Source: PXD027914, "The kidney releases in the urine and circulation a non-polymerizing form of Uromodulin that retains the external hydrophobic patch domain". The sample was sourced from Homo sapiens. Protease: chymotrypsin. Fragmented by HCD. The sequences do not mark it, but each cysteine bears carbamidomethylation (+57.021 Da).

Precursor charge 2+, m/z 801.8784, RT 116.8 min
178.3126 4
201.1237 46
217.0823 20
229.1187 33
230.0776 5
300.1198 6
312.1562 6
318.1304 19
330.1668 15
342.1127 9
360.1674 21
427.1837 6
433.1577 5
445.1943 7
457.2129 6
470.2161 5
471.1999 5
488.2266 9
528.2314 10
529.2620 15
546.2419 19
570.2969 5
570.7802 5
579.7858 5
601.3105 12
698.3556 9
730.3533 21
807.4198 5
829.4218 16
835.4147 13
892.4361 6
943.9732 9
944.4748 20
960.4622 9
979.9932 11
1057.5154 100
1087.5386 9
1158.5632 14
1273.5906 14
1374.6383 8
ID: N[+0.9840]LTDTPMVEIQHGF
Certainty: 98%
Modified residues: deamidation on N1
Calculated monoisotopic mass: 1601.7396 Da
Error: +1.7 ppm
Matched intensity: 83%
Taxon: Homo sapiens
Neutral mass: 1601.742 Da
Residues whose order the peaks leave open: N1-L2, H12-F14
Labelled peaks: 360.17 y3+, 488.23 y4+, 601.31 y5+, 730.35 y6+, 829.42 y7+, 960.46 y8+, 1057.52 y9+, 529.26 y9++, 1158.56 y10+, 579.79 y10++, 1273.59 y11+, 1374.64 y12+, 229.12 b2+, 330.17 b3+, 445.19 b4+, 546.24 b5+, 470.22 y4-H2O+, 471.20 y4-NH3+, 570.78 y10-H2O++, 312.16 b3-H2O+, 427.18 b4-H2O+, 528.23 b5-H2O+, 201.12 a2+, 217.08 int. TD, 300.12 int. TDT-H2O, 318.13 int. TDT, 457.21 int. PMVE, 570.30 int. PMVEI, 698.36 int. PMVEIQ